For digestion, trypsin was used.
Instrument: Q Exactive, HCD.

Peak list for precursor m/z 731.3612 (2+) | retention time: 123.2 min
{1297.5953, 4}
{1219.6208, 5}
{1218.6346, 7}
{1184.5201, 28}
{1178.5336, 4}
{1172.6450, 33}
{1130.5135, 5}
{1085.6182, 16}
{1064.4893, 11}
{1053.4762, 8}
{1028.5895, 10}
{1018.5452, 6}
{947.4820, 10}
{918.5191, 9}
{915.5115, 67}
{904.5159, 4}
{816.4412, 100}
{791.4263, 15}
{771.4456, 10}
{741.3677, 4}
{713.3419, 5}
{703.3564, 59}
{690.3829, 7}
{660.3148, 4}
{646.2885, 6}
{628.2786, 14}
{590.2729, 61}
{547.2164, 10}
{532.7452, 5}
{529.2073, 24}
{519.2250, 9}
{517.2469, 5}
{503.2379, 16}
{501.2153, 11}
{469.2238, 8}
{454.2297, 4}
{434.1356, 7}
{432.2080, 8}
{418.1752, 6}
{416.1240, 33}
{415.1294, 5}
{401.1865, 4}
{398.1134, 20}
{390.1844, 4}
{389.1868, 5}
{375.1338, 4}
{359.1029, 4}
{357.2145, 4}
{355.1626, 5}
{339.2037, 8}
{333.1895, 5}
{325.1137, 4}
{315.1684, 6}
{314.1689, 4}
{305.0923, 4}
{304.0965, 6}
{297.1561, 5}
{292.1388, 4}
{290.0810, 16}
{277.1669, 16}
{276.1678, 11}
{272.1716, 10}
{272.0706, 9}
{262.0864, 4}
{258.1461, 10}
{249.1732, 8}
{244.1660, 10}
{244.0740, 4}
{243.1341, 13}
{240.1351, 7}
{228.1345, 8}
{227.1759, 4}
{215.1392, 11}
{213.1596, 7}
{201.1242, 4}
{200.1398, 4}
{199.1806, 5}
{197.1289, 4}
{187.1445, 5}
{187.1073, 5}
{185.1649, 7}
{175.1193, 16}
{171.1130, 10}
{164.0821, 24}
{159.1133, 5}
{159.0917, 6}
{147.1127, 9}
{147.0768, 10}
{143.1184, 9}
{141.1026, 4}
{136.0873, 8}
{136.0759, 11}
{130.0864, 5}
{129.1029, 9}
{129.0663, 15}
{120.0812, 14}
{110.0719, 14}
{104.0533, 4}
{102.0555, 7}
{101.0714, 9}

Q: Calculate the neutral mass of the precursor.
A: 1460.708 Da; that is (m/z − 1.00728) times 2.

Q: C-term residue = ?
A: Arginine, R.

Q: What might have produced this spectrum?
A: EC[+57.0215]SGLVLLSAC[+57.0215]PR (99%)

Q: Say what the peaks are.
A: y1 (175.12), y2 (272.17), y3 (432.21), y4 (503.24), y5 (590.27), y6 (703.36), y7 (816.44), y8 (915.51), y9 (1028.59), y10 (1085.62), y11 (1172.65), b2 (290.08), b4 (434.14), b5 (547.22), b6 (646.29), b2-18 (272.07), b3-18 (359.10), b4-18 (416.12), b5-18 (529.21), b6-18 (628.28), b7-18 (741.37), a1 (102.06), a2 (262.09), a5 (519.23), internal GL-28 (143.12), internal GL (171.11), internal LV-28 (185.16), internal LL-28 (199.18), internal LS (201.12), internal LV (213.16), internal LL (227.18), internal SGL-18 (240.14), internal SGL (258.15), internal C[+57.0215]SG (305.09), internal SGLV (357.21), internal C[+57.0215]SGL (418.18)

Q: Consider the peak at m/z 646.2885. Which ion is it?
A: m/z 646.2885 represents b6, namely the first 6 residues (ECSGLV), charge 1+.

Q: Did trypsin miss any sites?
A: The peptide contains none.

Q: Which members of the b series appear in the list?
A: b2, b4, b5 and b6.